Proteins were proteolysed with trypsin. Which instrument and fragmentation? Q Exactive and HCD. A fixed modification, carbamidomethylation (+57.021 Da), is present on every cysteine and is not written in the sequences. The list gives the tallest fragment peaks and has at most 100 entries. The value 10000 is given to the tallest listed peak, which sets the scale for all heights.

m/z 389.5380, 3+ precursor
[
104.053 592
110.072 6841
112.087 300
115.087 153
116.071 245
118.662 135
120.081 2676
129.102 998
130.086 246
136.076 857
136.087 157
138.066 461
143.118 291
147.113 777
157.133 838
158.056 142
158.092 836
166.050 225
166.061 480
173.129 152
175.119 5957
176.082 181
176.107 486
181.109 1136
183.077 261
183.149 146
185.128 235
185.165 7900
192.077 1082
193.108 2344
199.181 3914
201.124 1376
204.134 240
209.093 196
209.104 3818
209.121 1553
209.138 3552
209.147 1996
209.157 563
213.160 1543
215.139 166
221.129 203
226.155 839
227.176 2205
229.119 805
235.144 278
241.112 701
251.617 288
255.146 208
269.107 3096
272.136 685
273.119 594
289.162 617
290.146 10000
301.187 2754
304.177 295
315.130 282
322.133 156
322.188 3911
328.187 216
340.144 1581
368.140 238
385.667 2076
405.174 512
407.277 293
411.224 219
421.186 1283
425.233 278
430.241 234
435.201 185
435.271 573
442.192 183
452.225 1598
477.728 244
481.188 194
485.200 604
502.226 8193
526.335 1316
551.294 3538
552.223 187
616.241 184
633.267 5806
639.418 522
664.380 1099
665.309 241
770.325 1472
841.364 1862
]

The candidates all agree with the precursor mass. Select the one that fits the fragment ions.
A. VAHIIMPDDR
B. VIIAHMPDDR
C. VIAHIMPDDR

Answer: B

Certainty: 0.99
Ions assigned:
mz,ion
104.053,immonium M
110.072,immonium H
112.087,immonium R-17
157.133,internal IA-28
158.092,y1-17
175.119,y1
181.109,internal AH-28
185.128,internal IA
185.165,a2
199.181,internal II-28
209.104,internal AH
213.160,b2
227.176,internal II
241.112,internal HM-28
251.617,y4^2
269.107,internal HM
272.136,y2-18
273.119,y2-17
290.146,y2
322.188,internal IAH
340.144,internal AHM
385.667,y6^2
405.174,y3
421.186,y7^2
435.271,internal IIAH
477.728,y8^2
481.188,internal HMPD
485.200,y4-17
502.226,y4
616.241,y5-17
633.267,y5
770.325,y6
841.364,y7